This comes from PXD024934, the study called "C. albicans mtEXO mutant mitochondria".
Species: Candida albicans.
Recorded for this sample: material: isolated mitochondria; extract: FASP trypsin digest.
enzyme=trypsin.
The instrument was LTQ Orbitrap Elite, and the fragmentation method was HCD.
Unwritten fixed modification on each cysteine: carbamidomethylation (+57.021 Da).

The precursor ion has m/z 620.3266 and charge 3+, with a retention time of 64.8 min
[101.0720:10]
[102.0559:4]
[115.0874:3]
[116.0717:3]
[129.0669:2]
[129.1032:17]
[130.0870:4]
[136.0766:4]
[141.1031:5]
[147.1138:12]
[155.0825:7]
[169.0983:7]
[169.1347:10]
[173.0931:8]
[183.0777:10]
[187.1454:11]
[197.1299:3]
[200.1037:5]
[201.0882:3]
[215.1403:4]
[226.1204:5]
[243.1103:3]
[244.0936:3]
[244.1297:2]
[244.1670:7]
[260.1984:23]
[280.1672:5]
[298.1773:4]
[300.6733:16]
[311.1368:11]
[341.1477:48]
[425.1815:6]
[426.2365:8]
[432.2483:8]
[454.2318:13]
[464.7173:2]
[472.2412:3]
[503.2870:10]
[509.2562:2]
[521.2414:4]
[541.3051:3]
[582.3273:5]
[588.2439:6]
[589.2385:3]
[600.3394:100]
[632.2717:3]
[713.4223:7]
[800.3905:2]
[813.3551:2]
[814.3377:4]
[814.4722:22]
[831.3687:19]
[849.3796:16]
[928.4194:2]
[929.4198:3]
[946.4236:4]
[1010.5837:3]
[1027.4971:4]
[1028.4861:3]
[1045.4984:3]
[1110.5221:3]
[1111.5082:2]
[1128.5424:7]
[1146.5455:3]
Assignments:
y6+ 600.34
PAGD internal 341.15
y2+ 260.20
y8+ 814.47
b7-H2O+ 831.37
y1-H2O+ 129.10
y6++ 300.67
b7+ 849.38
PAGDI internal 454.23
y1+ 147.11
TI-CO internal 187.15
b3-H2O+ 311.14
Q immonium 101.07
b2-H2O+ 183.08
y5+ 503.29
PV-CO internal 169.13
y4+ 432.25
a2+ 173.09
b10-H2O+ 1128.54
PA internal 169.10
y7+ 713.42
b5-H2O+ 588.24
b4-H2O+ 425.18
PA-CO internal 141.10
PAG internal 226.12
AQ internal 200.10
PVT-H2O internal 280.17
y6-H2O+ 582.33
NYKD internal 521.24
y1-NH3+ 130.09
b8+ 946.42
a1+ 102.06
Y immonium 136.08
b9-H2O+ 1027.50
PVT internal 298.18
TI internal 215.14
b2+ 201.09
b9+ 1045.50
PV internal 197.13
b10+ 1146.55
QN internal 243.11
AGD internal 244.09
b8-H2O+ isotope 929.42
AG internal 129.07
b8-H2O++ 464.72
KD internal 244.13
b8-H2O+ 928.42
b15++ 800.39
Top candidate: EAQNYKDPVTIPAGDIK
Chance of being right: 99%
Alternative assignments: none close
Mods: none
Monoisotopic mass: 1857.9472 Da
Precursor mass error: +5.8 ppm
Share of listed intensity explained: 89%
Bond coverage: 10 of 16
Source protein: NADH-ubiquinone oxidoreductase subunit NUO2 (NUO2, Q5AEI1)
Location: 54-70
Organism: Candida albicans
Precursor neutral mass: 1857.958 Da
Order not fixed by the main ion series: E1-A2, Q3-D7, G14-D15